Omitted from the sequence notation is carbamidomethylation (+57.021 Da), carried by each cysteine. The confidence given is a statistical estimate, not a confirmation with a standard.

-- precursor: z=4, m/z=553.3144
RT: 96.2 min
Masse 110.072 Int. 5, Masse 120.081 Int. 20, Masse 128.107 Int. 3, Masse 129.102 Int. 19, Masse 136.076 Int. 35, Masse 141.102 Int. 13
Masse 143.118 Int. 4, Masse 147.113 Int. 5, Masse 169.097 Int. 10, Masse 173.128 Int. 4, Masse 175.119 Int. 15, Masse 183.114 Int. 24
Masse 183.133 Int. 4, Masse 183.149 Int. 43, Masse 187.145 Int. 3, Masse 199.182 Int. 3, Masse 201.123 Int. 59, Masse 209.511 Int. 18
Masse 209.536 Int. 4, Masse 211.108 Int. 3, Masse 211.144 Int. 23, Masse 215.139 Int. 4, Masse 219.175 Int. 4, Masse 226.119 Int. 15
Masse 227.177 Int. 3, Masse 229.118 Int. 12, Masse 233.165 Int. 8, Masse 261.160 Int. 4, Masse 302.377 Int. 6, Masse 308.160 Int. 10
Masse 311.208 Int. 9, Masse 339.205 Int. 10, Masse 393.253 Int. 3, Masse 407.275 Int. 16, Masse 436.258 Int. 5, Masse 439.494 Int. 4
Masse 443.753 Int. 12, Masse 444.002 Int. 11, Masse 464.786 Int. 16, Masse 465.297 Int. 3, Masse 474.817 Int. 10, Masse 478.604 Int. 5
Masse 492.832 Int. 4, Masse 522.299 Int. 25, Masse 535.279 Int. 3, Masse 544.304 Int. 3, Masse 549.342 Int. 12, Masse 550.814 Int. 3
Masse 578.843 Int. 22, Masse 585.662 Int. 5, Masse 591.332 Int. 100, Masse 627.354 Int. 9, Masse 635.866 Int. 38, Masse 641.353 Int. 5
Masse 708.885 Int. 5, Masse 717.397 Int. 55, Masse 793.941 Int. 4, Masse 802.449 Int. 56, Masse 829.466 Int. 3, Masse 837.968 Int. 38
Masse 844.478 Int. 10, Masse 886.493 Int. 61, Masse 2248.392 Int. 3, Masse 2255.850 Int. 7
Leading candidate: EVPLPAGIYNLDDLKALGRR - 0.99
Modifications: none
Calculated monoisotopic mass: 2209.2219 Da
Matched intensity: 75%
Bond coverage: 11 of 19
Protein match: General transcription and DNA repair factor IIH helicase subunit XPD (ERCC2, P18074)
Location: 167-186
Species: Homo sapiens
Precursor neutral mass: 2209.228 Da
Peak identities:
immonium Y 136.076
int PA-CO 141.102
int PA 169.097
y1 175.119
int PL-CO 183.149
a2 201.123
b2-H2O 211.108
int PL 211.144
int PAG 226.119
b2 229.118
b3-H2O 308.160
int LPAG 339.205
y7++ 407.275
int PLPAG 436.258
y8++ 464.786
y12+++ 478.604
y9++ 522.299
int PLPAGI 549.342
y10++ 578.843
y16+++ 591.332
y11-NH3++ 627.354
y11++ 635.866
y12-NH3++ 708.885
y12++ 717.397
y14-NH3++ 793.941
y14++ 802.449
y15++ 837.968
y16++ 886.493

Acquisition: The material is from Homo sapiens. Digestion of the proteins employed trypsin. Ion dissociation was performed by HCD.